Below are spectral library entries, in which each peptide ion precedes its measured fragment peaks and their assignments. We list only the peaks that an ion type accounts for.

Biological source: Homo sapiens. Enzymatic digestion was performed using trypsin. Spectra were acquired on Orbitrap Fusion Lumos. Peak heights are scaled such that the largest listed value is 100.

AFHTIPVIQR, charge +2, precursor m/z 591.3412
110.071 (int. 60) = immonium H
120.080 (int. 18) = immonium F
175.118 (int. 25) = y1
191.117 (int. 15) = a2
338.160 (int. 12) = b3-18
356.170 (int. 33) = b3
439.208 (int. 19) = b4-18
457.221 (int. 23) = b4
473.285 (int. 46) = y8-18^2
482.289 (int. 27) = y8^2
612.382 (int. 100) = y5
725.463 (int. 36) = y6
826.512 (int. 81) = y7
Posterior probability: 0.99

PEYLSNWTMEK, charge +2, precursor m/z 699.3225
129.102 (int. 10) = y1-18
130.086 (int. 10) = y1-17
136.075 (int. 15) = immonium Y
147.112 (int. 15) = y1
159.091 (int. 8) = immonium W
199.107 (int. 79) = a2
202.082 (int. 5) = internal-SN
227.102 (int. 100) = b2
233.095 (int. 5) = internal-TM
258.145 (int. 15) = y2-18
276.155 (int. 11) = y2
301.130 (int. 4) = internal-NW
388.163 (int. 5) = internal-SNW
390.166 (int. 38) = b3
407.196 (int. 20) = y3
475.254 (int. 5) = a4
489.209 (int. 6) = internal-SNWT
503.249 (int. 5) = b4
508.243 (int. 27) = y4
694.320 (int. 12) = y5
808.364 (int. 12) = y6
895.396 (int. 42) = y7
1008.477 (int. 22) = y8
1171.540 (int. 36) = y9
1282.578 (int. 4) = y10-18
1283.571 (int. 5) = y10-18 M+1
1300.583 (int. 17) = y10
Posterior probability: 0.99

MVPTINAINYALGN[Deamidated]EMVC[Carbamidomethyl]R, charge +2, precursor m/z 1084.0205
171.112 (int. 11) = internal-LG
175.118 (int. 7) = y1
181.096 (int. 21) = internal-PT-18
199.107 (int. 21) = internal-PT
203.120 (int. 21) = a2
231.115 (int. 9) = b2
294.180 (int. 24) = internal-PTI-18
299.171 (int. 12) = internal-INA
312.191 (int. 11) = internal-PTI
335.149 (int. 10) = y2
426.233 (int. 22) = internal-PTIN
434.220 (int. 7) = y3
497.272 (int. 36) = internal-PTINA
565.256 (int. 11) = y4
610.354 (int. 13) = internal-PTINAI
694.300 (int. 26) = y5
866.352 (int. 51) = y7
968.969 (int. 15) = y17^2
979.435 (int. 39) = y8
1050.473 (int. 53) = y9
1213.536 (int. 41) = y10
1310.557 (int. 8) = y11-17
1327.580 (int. 100) = y11
1440.663 (int. 48) = y12
1511.701 (int. 31) = y13
1625.745 (int. 63) = y14
1738.829 (int. 10) = y15
1739.827 (int. 13) = y15 M+1
1936.931 (int. 13) = y17
Posterior probability: 0.98

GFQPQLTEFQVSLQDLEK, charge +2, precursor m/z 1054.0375
177.102 (int. 62) = a2
205.097 (int. 23) = b2
226.118 (int. 100) = internal-QP
258.144 (int. 19) = y2-18
276.156 (int. 18) = y2
333.155 (int. 22) = b3
339.202 (int. 42) = internal-PQL
440.249 (int. 20) = internal-PQLT
444.212 (int. 13) = internal-SLQD
504.266 (int. 29) = y4
569.291 (int. 17) = internal-PQLTE
614.315 (int. 13) = y5-18
615.306 (int. 13) = y5-17
632.320 (int. 21) = y5
745.404 (int. 19) = y6
832.440 (int. 82) = y7
879.454 (int. 18) = y15-17^2
887.971 (int. 31) = y15^2
888.467 (int. 41) = y15^2 M+1
931.503 (int. 35) = y8
943.491 (int. 32) = y16-17^2
1042.548 (int. 17) = y9-17
1059.574 (int. 30) = y9
1206.634 (int. 57) = y10
1335.669 (int. 37) = y11
1436.726 (int. 81) = y12
1549.803 (int. 49) = y13
1774.925 (int. 50) = y15
1775.928 (int. 64) = y15 M+1
Posterior probability: 0.99